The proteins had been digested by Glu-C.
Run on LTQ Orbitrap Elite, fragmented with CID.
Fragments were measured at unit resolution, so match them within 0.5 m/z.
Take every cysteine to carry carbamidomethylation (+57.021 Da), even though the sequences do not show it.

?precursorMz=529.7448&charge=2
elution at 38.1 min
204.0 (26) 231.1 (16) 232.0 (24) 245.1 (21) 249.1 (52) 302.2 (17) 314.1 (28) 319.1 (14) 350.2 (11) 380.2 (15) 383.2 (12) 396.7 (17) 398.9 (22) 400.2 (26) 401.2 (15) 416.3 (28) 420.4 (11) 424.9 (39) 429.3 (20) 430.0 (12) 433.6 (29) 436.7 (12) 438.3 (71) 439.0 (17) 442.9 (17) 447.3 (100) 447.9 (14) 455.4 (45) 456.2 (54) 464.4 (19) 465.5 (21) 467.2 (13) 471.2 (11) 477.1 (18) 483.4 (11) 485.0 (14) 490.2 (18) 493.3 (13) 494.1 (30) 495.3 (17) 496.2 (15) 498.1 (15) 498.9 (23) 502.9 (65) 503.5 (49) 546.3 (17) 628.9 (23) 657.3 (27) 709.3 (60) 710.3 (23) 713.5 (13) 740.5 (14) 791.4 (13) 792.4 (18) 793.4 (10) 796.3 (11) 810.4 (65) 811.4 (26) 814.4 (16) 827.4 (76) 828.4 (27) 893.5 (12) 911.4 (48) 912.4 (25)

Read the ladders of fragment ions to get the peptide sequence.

The precursor, m/z 529.7448 with charge state 2+, has neutral mass 1057.475 Da.

Series: y; read from: C-terminus; start: water plus a proton (19.018):
y2 249.1: +230.1 = perhaps D + D, or E + T, or M + V (order unknown)
y3 350.2: +101.1 = T
y ion 740.5: +390.3 = a stretch that the mass alone does not identify
y ion 827.4: +86.9 = S
From the end of the y ladder to the whole peptide (MH+): 231.1 = perhaps A + C(+57.02) (order unknown)

b series, N-terminal residue first, counted from a proton (1.007):
b2 232.0: +231.0 = perhaps A + C(+57.02) (order unknown)
b3 319.1: +87.1 = S
b4 447.3: +128.2 = K/Q
b5 546.3: +99.0 = V
b6 709.3: +163.0 = Y
b7 810.4: +101.1 = T
b8 911.4: +101.0 = T
MH+ minus water minus the last b ion: 129.1 = E

So far the sequence reads [231.0]S(K/Q)VYTTE, with masses in place of the unread parts.

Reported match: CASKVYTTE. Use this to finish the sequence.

231.0: C[Carbamidomethyl]A, 231.068 by calculation
Whole peptide: calculated 1057.475 Da, measured 1057.475.

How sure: 0.99
Marked peaks: 447.3 b4 | 827.4 y7 | 810.4 b7 | 709.3 b6 | 456.2 b8^2+ | 249.1 y2 | 911.4 b8 | 828.4 y7 13C | 204.0 a2 | 811.4 b7 13C | 912.4 b8 13C | 232.0 b2 | 710.3 b6 13C | 792.4 b7-H2O | 546.3 b5 | 231.1 y2-H2O | 319.1 b3 | 740.5 y6 | 350.2 y3